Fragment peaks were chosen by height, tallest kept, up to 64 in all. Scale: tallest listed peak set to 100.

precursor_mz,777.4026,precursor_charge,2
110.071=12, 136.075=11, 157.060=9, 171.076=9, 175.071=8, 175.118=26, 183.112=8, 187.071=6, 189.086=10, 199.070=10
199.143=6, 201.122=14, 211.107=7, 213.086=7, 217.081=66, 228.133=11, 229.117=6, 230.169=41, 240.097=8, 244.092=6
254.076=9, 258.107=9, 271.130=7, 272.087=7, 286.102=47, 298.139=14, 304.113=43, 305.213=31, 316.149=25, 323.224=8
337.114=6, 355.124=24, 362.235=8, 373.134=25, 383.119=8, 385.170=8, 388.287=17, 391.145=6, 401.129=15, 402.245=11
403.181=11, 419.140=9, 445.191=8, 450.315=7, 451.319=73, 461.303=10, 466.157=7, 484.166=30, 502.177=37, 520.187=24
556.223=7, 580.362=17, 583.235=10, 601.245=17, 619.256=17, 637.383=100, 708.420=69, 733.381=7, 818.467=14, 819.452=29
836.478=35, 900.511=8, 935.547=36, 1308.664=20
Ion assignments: 451.319 -> y1 +K(tmtpro), 580.362 -> y2 +E, 637.383 -> y3 +G, 708.420 -> y4 +A, 836.478 -> y5 +Q, 935.547 -> y6 +V, 217.081 -> b2 +TD, 304.113 -> b3 +S, 391.145 -> b4 +S, 520.187 -> b5 +E, 619.256 -> b6 +V, 818.467 -> y5-H2O, 819.452 -> y5-NH3, 199.070 -> b2-H2O, 286.102 -> b3-H2O, 373.134 -> b4-H2O, 502.177 -> b5-H2O, 601.245 -> b6-H2O, 189.086 -> a2, 157.060 -> internal SS-H2O, 175.071 -> internal SS, 187.071 -> internal GE, 199.143 -> internal VV, 201.122 -> internal EV-CO, 211.107 -> internal EV-H2O, 228.133 -> internal VQ, 229.117 -> internal EV, 240.097 -> internal AGE-H2O, 258.107 -> internal AGE, 298.139 -> internal SEV-H2O, 316.149 -> internal SEV, 403.181 -> internal SSEV, 419.140 -> internal DSSE, 305.213 -> whole tag
Matches:
1. TDSSEVVQAGEK(tmtpro) - secure
Modified residues: a TMTpro tag on K12 | Theoretical neutral mass: 1552.7905 Da | Intensity explained: 70%

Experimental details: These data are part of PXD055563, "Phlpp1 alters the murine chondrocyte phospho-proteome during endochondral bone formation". Sample: Mus musculus. Sample conditions: material: chondrocytes; extract: total protein (unenriched); fraction: 05. Digestion: trypsin. The spectra were recorded on Orbitrap Fusion Lumos.